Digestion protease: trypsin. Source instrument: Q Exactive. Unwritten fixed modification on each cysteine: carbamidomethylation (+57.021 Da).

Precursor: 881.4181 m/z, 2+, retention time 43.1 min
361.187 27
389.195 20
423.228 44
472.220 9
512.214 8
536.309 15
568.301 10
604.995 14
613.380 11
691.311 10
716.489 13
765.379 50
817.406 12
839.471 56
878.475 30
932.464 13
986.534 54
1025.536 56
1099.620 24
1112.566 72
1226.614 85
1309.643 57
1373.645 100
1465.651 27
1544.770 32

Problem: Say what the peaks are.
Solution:
y3: 423.228
y4: 536.309
y6: 765.379
y7: 878.475
y8: 1025.536
y9: 1112.566
y10: 1226.614
y11: 1373.645
y11-64: 1309.643

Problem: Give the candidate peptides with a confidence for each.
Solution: AM(+15.99)GIM(+15.99)NSFINDIFEK - 99%

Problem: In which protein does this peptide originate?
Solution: Histone H2B.3 (At2g28720, Q9SI96), residues 85 to 99; number of other genes with the same peptide: 15.

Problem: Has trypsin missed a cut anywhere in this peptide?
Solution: No.

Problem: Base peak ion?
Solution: m/z 1373.645 corresponds to y11, i.e. the last 11 residues (MNSFINDIFEK), charge 1+.

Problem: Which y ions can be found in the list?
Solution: y3, y4, y6, y7, y8, y9, y10 and y11.